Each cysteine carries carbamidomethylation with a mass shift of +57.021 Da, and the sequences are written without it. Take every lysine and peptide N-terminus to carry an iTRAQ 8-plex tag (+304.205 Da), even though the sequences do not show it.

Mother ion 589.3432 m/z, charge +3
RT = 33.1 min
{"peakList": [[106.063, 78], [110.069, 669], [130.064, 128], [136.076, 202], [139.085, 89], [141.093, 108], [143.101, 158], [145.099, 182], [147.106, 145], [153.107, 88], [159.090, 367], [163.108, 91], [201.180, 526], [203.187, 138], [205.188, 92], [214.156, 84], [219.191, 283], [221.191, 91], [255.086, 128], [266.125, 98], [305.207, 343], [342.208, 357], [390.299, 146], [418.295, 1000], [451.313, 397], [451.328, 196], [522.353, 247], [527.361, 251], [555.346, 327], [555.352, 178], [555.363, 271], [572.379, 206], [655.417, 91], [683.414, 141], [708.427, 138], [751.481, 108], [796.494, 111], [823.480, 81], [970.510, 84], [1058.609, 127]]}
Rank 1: IHQLFDWAK, probability 99%
Formula: C70[13C]14H128N20[15N]2O19
Error: -3.3 ppm
Backbone bonds with an ion: 7 of 8
Precursor neutral mass: 1765.008 Da
Residues the ladder does not order: F5-D6
Ion assignments: 110.069 [Imm-H], 159.090 [Imm-W], 266.125 [int. HQ], 342.208 [b3 2+], 390.299 [a1], 418.295 [b1], 451.313 [y1], 522.353 [y2], 527.361 [a2], 555.352 [b2], 655.417 [a3], 683.414 [b3], 708.427 [y3], 796.494 [b4]

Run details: The specimen is from Arachis hypogaea. Experimental condition: run type: fraction series; material: shell; extract: high-pH reversed-phase peptide fraction; itraq channels: mixed treatment conditions. Enzyme used for proteolysis: trypsin. Spectra were acquired on TripleTOF 5600.